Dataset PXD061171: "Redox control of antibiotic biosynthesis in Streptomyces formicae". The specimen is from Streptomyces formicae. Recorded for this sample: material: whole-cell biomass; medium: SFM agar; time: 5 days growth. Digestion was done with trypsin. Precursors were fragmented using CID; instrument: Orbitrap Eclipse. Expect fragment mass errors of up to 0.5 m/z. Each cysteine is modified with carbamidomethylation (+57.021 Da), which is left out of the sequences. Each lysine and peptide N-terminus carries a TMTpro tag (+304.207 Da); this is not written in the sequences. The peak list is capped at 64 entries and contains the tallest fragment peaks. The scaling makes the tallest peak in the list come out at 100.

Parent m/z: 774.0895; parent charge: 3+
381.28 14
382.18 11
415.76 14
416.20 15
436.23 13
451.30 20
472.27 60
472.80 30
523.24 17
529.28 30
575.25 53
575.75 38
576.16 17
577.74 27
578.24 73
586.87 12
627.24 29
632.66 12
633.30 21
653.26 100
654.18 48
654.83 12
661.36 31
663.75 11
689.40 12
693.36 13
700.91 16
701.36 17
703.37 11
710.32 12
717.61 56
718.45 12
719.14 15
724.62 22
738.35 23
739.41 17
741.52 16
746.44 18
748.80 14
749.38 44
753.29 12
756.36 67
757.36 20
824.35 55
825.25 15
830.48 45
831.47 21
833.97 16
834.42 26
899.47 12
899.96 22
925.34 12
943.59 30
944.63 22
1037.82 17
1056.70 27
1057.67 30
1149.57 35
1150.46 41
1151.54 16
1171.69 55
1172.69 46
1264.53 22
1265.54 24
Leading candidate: IALDLLLDPDIGIMSM[Oxidation]GGR
Confidence in the match: almost certain
Theoretical neutral mass: 2319.2503 Da; Mass error: -1.6 ppm; Cleavages seen: 8 of 18; Source protein: Protein PhoH2 (KY5_5154, A0A291QEY8); Stretches of unproven order: I1-L5, P9-I11, G12-I13, M16-R19
Peak identities:
  824.35 y8
  1171.69 b8
  575.25 y11(2+)
  1172.69 b8 isotope
  830.48 b5
  749.38 b11(2+)
  1149.57 y11
  943.59 b6
  1056.70 b7
  944.63 b6 isotope
  899.96 b14(2+)
  1264.53 y12
  831.47 b5 isotope
  523.24 y5
  833.97 b13(2+)
  825.25 y8 isotope
  436.23 y4
  689.40 y13(2+) or a4
  632.66 y12(2+)